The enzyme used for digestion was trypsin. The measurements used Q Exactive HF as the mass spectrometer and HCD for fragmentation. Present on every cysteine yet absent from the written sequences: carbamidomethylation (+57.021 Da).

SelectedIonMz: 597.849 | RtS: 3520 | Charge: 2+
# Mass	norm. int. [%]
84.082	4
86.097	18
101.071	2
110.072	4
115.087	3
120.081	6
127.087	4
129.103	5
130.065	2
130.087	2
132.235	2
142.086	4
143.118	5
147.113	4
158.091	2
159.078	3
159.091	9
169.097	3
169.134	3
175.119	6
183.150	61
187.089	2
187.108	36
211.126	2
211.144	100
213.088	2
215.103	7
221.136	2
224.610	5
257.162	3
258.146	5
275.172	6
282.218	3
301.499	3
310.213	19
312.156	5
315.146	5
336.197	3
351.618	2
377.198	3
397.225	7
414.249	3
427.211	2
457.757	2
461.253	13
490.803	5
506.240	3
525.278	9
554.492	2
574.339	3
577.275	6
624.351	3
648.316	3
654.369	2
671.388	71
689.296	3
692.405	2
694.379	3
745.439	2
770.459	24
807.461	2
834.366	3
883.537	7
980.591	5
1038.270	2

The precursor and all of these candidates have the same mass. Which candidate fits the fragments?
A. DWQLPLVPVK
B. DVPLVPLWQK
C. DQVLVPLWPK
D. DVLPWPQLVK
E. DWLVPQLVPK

Answer: B, DVPLVPLWQK.

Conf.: 99%
Peak identities:
211.144 → int. PL
671.388 → y_5
183.150 → int. PL-CO
187.108 → a_2
770.459 → y_6
310.213 → int. VPL
86.097 → immonium L/I
461.253 → y_3
159.091 → immonium W
397.225 → int. PLW
215.103 → b_2
883.537 → y_7
275.172 → y_2
129.103 → y_1-H2O
312.156 → b_3
315.146 → int. WQ
258.146 → y_2-NH3
490.803 → y_8^2
980.591 → y_8
147.113 → y_1
84.082 → immonium K-NH3
574.339 → y_4
257.162 → y_2-H2O
336.197 → y_5^2
130.087 → y_1-NH3
654.369 → y_5-NH3
101.071 → immonium Q